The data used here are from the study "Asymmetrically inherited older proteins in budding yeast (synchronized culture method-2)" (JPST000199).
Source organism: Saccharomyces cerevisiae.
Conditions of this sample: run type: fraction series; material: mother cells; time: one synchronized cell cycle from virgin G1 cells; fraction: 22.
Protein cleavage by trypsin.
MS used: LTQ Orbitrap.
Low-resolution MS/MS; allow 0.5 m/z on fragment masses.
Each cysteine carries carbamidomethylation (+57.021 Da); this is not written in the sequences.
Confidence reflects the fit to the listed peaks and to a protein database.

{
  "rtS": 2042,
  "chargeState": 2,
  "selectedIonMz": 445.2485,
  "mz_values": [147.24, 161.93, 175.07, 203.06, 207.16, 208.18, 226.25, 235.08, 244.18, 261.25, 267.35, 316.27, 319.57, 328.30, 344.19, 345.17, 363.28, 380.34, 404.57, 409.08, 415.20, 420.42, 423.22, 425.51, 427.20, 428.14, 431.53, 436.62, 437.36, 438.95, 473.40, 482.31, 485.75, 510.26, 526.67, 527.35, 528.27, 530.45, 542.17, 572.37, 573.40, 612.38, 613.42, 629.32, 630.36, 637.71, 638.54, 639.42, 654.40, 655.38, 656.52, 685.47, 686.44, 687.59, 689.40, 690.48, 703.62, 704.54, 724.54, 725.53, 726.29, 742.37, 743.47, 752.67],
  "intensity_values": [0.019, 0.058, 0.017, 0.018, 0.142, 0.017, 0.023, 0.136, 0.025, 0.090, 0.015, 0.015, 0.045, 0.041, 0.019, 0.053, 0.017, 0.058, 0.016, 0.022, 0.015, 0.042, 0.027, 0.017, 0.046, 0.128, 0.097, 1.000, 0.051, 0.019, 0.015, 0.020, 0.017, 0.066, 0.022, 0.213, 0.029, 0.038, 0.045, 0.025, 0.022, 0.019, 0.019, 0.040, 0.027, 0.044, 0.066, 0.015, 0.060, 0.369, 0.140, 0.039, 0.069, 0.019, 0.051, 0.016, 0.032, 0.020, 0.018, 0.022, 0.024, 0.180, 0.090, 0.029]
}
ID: FSQFLNK[Label:13C(6)], high, 99%
Modifications: a heavy SILAC label on K7
Monoisotopic mass: 888.4801 Da
Error: +2.7 ppm
Matched intensity: 58%
Cleavages seen: 4 of 6
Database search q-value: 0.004
Source protein: ATPase GET3 (GET3, Q12154)
Position in protein: 330-336
Protein's organism: Saccharomyces cerevisiae
Annotation:
207.16,a2
235.08,b2
328.30,y5 2+
345.17,b3-H2O
380.34,y3
436.62,precursor-H2O 2+
527.35,y4
528.27,y4 13C
655.38,y5
656.52,y5 13C
742.37,y6
743.47,y6 13C